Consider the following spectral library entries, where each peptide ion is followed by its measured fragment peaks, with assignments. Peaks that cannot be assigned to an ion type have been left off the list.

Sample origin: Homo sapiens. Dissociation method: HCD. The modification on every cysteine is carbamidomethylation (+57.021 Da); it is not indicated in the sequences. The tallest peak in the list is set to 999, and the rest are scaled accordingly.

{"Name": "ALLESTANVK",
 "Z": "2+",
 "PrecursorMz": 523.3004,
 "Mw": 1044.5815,
 "mz_values": [748.388,861.472,619.344,157.134,185.130,199.182,243.136,215.140,227.176,298.215,532.313,730.375,360.228,431.262,129.103,147.114,422.234,246.182,374.170,601.331,330.167,130.087,312.158,843.466,343.200],
 "intensity_values": [999,982,907,802,750,476,251,237,191,154,153,136,106,86,83,81,63,55,52,26,25,24,24,24,22],
 "ann": ["y7","y8","y6","a2","b2","int(LL-CO)","int(LE)","int(LE-CO)","int(LL)","b3","y5","y7-H2O","y3","y4","y1-H2O","y1","y8-H2O++","y2","int(STAN)","y6-H2O","int(LES)","y1-NH3","int(LES-H2O)","y8-H2O","y3-NH3"]}
Assignment confidence: 0.99

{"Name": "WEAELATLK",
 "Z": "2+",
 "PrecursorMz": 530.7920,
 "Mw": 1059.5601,
 "mz_values": [745.448,159.092,874.492,187.145,316.130,522.275,288.135,674.409,856.480,361.244,545.370,432.285,147.114,215.140,260.198,129.103,130.087,314.172,656.400,201.088,286.177,727.446,173.093,387.172,268.167],
 "intensity_values": [999,763,573,269,261,255,231,228,222,210,196,162,155,150,126,115,83,73,70,39,34,30,30,30,29],
 "ann": ["y7","Imm-W","y8","int(TL-CO)","b2","precursor-NH3++","a2","y6","y8-H2O","y3","y5","y4","y1","int(TL)","y2","y1-H2O","y1-NH3","int(AEL)","y6-H2O","int(EA)","int(LAT)","y7-H2O","int(AT)","b3","int(LAT-H2O)"]}
Assignment confidence: 0.99

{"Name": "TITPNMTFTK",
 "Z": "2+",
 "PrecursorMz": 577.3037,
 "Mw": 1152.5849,
 "mz_values": [187.145,838.418,939.464,215.140,419.712,470.234,129.103,120.082,316.188,741.362,147.114,627.318,395.231,212.104,461.227,248.162,130.088,921.454,199.109,197.129,181.099],
 "intensity_values": [999,497,471,396,236,172,142,117,93,83,75,42,33,31,29,28,28,27,20,18,15],
 "ann": ["a2","y7","y8","b2","y7++","y8++","y1-H2O","Imm-F","b3","y6","y1","y5","y3","int(PN)","y8-H2O++","y2","y1-NH3","y8-H2O","int(TP)","b2-H2O","int(TP-H2O)"]}
Assignment confidence: 0.99

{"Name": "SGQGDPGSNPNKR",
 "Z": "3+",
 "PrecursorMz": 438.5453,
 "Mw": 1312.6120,
 "mz_values": [435.233,145.061,514.310,101.071,772.408,117.066,175.119,869.463,521.263,426.722,576.776,386.706,186.088,715.384,155.081,576.280,426.229,628.350,492.743,301.115,257.659,127.087,358.196,273.119,417.254,356.155,497.287,428.141],
 "intensity_values": [999,251,212,210,166,127,119,112,97,96,87,85,74,73,64,61,60,54,28,25,25,24,24,23,23,23,21,18],
 "ann": ["y8++","b2","y4","Imm-Q","y7","a2","y1","y8","y10++","y8-NH3++","y11-NH3++","y7++","int(GQ)","y6","int(PG)","y11-H2O++","y8-H2O++","y5","y9++","int(QGD)","y4++","int(PG-CO)","y6++","b3","y3","int(PGSN)","y4-NH3","b5-NH3"]}
Assignment confidence: 0.99

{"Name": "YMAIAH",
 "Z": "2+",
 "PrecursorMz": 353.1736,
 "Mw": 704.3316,
 "mz_values": [156.077,136.076,227.114,267.116,411.235,110.072,209.104,542.276],
 "intensity_values": [999,939,847,432,324,319,141,111],
 "ann": ["y1","Imm-Y","y2","a2","y4","Imm-H","y2-H2O","y5"]}
Assignment confidence: 0.98

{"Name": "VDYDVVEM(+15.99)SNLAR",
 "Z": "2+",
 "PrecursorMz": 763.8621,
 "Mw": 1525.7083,
 "mz_values": [871.466,772.396,935.464,136.076,836.395,394.126,279.099,215.103,493.195,560.318,643.355,187.109,175.120,251.104,378.168,707.359,970.536,1085.562,246.157,1034.533,314.172,473.284,592.262,475.185,359.241,171.150,465.199,199.145,386.205,228.135,564.269,818.390],
 "intensity_values": [999,916,776,760,599,562,551,431,430,385,328,319,287,278,273,260,243,219,193,171,148,145,129,113,93,93,90,54,50,48,41,40],
 "ann": ["y8-CH4SO","y7-CH4SO","y8","Imm-Y","y7","int(DYD)","int(DY)","b2","b4","y5","y6-CH4SO","a2","y1","int(DY-CO)","b3","y6","y9-CH4SO","y10-CH4SO","y2","y9","int(DVV)","y4","b5","b4-H2O","y3","int(VV-CO)","a4","int(VV)","int(SNLA)","int(NL)","a5","y7-H2O"]}
Assignment confidence: 0.99